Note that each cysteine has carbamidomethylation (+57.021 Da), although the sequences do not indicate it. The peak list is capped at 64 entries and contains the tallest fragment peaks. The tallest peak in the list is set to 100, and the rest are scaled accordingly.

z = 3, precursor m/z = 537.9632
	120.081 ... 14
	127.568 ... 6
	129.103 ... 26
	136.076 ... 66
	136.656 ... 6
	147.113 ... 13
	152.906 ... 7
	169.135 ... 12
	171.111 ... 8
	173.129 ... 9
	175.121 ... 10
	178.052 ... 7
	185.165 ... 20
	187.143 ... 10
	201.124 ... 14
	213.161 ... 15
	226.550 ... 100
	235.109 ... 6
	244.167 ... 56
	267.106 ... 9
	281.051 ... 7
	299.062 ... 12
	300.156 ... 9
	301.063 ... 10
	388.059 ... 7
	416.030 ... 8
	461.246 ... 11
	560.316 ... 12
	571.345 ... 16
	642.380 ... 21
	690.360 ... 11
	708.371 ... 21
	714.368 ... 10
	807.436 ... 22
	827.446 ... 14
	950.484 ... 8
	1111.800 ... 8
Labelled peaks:
ion	m/z
y1	147.113
y2	244.167
y5	571.345
y6	642.380
b2	213.161
b6	708.371
b7	807.436
y1-H2O	129.103
b6-H2O	690.360
a2	185.165
YA internal	235.109
AVE internal	300.156
imm Y	136.076
Candidates, best first: {"VLEHTQVYAVEVPK": "confident"}
Molecular formula: C74H118N18O22
Precursor error: +0.6 ppm
Matched intensity: 49%
From protein: DnaJ-domain-containing protein (FOMPIDRAFT_1038836, S8DLY2)
Neutral mass: 1610.868 Da
Order not fixed by the main ion series: V1-L2, E3-Q6, V10-V12

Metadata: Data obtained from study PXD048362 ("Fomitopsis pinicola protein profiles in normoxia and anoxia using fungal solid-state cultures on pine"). The sample was prepared from Fomitopsis pinicola. Proteolysis was carried out with trypsin. Measured on Orbitrap Exploris 480.